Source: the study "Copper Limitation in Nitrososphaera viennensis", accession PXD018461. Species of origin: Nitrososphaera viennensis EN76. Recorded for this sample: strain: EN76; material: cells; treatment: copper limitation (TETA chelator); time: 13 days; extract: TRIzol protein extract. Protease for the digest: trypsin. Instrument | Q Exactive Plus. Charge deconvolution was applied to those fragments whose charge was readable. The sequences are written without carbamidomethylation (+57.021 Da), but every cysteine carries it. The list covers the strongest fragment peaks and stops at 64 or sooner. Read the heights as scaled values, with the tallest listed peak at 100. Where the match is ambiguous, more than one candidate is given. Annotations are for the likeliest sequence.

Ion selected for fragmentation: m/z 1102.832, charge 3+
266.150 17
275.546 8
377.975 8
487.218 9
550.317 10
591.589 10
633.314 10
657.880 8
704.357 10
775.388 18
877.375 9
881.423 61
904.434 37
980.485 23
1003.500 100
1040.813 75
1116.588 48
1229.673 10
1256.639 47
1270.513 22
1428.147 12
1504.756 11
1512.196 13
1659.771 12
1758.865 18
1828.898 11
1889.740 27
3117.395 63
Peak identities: {"internal-PPA": 266.150, "y(6)+": 633.314, "y(7)+": 704.357, "y(8)+": 775.388, "y(9)+": 904.434, "y(10)+": 1003.500, "y(11)+": 1116.588, "y(12)+": 1229.673}
Likeliest peptide: TSPPAFSDFDDFMKTDCDIIVEAASQEAAK
Assignment confidence: good, 90%
Modified residues: only the fixed ones | Formula: C143H216N34O52S2 | Theoretical neutral mass: 3305.4744 Da | Explained intensity: 35% | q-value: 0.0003 | Organism: Nitrososphaera viennensis | Neutral mass: 3305.474 Da